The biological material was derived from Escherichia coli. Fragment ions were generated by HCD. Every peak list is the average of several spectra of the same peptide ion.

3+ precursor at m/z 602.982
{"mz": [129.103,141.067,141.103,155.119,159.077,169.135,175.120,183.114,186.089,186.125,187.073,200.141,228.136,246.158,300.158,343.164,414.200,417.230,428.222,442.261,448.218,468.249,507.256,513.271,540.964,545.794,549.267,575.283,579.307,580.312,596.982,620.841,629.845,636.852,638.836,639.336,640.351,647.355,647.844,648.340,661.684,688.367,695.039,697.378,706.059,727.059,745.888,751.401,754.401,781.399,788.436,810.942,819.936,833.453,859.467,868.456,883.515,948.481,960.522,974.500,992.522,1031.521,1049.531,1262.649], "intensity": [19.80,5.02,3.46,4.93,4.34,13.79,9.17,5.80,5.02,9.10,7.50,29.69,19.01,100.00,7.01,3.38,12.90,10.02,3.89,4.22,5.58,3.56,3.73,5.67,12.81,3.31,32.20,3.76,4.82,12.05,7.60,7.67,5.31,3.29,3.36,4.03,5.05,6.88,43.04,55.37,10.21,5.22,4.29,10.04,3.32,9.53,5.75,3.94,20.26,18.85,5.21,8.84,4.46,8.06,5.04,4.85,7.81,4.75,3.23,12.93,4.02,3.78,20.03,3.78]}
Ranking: {"ADLNVPVKDGKVTSDAR with a sodium ion in place of a proton (+21.982 Da); the site is not settled": "confident, 99%"}
Protein: Phosphoglycerate kinase (pgk, P0A799); Location: 20-36; Protein's organism: Escherichia coli
Annotation: y1 (175.120), y2 (246.158), y4 (448.218), y5 (549.267), y6 (648.340), y8 (833.453), y8²⁺ (417.230), y12²⁺ (647.844), y13²⁺ (697.378), y14²⁺ (754.401), y15²⁺ (810.942), y15³⁺ (540.964), y16²⁺ (868.456), y16³⁺ (579.307), b2 (187.073), b3 (300.158), b4 (414.200), b5 (513.271), b9 (974.500), b10 (1031.521), b11²⁺ (580.312), b12²⁺ (629.845), b15²⁺ (781.399), y12-H2O²⁺ (638.836), y12-NH3²⁺ (639.336), y13-H2O²⁺ (688.367), y14-NH3²⁺ (745.888), b10-H2O²⁺ (507.256), b12-H2O²⁺ (620.841), a2 (159.077), precursor-H2O³⁺ (596.982), internal GK (186.125), internal LN-CO (200.141), internal LN (228.136), internal DLN (343.164), internal PVKD[+21.9819]GK (647.355)